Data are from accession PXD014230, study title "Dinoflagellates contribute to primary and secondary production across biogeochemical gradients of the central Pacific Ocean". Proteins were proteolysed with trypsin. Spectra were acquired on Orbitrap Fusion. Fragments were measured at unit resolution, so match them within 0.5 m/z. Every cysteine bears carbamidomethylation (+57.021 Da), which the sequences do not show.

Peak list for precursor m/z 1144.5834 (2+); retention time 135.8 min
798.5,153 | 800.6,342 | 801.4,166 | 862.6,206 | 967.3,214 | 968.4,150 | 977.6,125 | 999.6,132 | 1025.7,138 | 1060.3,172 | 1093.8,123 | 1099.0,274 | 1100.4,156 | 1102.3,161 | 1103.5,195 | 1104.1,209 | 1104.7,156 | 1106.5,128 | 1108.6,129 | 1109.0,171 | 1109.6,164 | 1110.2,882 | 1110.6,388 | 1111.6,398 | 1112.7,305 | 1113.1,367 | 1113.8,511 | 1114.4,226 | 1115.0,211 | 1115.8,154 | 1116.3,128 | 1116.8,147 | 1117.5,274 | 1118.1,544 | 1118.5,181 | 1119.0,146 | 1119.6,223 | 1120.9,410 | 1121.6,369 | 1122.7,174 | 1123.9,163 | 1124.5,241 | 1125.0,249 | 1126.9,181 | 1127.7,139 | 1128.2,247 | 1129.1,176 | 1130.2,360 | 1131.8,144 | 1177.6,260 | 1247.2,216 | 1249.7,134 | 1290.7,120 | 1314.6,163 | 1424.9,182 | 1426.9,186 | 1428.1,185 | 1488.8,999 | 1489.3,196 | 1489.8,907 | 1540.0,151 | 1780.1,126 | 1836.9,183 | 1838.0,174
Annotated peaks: 1488.8 = y13 | 1111.6 = b11 | 800.6 = b8 | 1112.7 = b11 iso1 | 1177.6 = y10 | 862.6 = y7 | 1426.9 = b14 | 1836.9 = y16 | 1838.0 = y16 iso1 | 801.4 = b8 iso1 | 1540.0 = b15 | 1106.5 = y9 | 1780.1 = y15 | 977.6 = y8 | 1093.8 = b11-H2O | 1290.7 = y11
Matches: {"IPAAVGYQPTLAEDLGM(+15.99)LQER": "99%"}
Modified residues: oxidation on M17
Molecular formula: C100H162N26O33S
Precursor error: +0.2 ppm
Explained intensity: 25%
Backbone bonds with an ion: 9 of 20
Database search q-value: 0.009
Measured neutral mass: 2287.152 Da